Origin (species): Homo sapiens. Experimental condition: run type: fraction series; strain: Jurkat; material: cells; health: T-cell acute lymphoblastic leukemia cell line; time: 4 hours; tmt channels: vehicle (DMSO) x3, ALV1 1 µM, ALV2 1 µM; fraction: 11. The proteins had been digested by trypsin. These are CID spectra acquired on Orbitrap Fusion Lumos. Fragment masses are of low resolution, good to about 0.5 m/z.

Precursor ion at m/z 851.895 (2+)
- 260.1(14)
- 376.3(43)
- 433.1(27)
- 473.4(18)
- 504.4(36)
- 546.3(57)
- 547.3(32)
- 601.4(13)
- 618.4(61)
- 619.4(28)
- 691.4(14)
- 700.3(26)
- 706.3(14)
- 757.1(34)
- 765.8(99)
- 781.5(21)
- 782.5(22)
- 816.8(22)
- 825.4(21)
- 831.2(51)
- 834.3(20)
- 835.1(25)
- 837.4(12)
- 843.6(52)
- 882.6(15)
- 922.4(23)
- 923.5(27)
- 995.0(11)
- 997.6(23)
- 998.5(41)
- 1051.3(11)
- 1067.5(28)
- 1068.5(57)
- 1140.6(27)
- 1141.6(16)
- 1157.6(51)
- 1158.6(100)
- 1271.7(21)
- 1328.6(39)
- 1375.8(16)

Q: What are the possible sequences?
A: [+42.0106]-MMQIC[+57.0215]DTYNQK[+229.1629]
Confidence: 99%

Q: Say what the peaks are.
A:
765.8,y10++
618.4,y3
546.3,b4
1068.5,b8-NH3
1157.6,y7
376.3,y1
504.4,y2
619.4,y3 M+1
1067.5,b8-H2O
1140.6,y7-NH3
433.1,b3
997.6,y6
922.4,b7
781.5,y4
1141.6,y7-NH3 M+1
882.6,y5
706.3,b5
601.4,y3-NH3

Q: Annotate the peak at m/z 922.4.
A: m/z 922.4 represents b7, namely the first 7 residues (MMQICDT), charge 1+.

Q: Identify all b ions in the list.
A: b3, b4, b5 and b7.

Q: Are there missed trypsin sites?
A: No missed cleavages.

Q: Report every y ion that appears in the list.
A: y1, y2, y3, y4, y5, y6, y7 and y10.